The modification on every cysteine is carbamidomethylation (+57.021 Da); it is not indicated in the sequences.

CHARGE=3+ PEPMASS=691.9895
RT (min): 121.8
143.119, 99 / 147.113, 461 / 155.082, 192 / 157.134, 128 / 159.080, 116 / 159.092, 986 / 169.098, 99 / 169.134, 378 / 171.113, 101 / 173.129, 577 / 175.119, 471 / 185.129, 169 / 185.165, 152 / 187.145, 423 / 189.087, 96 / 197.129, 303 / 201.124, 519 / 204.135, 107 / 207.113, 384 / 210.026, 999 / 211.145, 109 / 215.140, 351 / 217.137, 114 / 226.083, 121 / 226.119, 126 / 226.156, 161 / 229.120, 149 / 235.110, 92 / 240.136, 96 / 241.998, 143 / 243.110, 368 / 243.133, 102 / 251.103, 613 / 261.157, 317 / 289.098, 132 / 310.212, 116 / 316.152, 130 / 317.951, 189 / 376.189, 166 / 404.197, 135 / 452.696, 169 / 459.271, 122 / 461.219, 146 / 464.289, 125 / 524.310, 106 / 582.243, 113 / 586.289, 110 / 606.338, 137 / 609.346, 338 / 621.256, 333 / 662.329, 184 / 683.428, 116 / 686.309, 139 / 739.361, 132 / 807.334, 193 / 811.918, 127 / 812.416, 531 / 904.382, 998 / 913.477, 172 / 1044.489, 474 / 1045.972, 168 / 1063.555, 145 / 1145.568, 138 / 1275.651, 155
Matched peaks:
147.113,y1
159.092,immonium W
226.083,b2-NH3
243.110,b2
310.212,internal-PVL
404.197,y3
452.696,y7 2+
461.219,y4
524.310,internal-PVLVD
621.256,y5
807.334,y6
904.382,y7
913.477,b8
Peptide matches: {"NQPVLVDFWAPWCGPCK": 0.90}
Molecular formula: C96H136N24O24S2
Monoisotopic mass: 2072.9601 Da
Error: -6.5 ppm
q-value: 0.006

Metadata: The digest was prepared with trypsin. Acquisition was done on Q Exactive.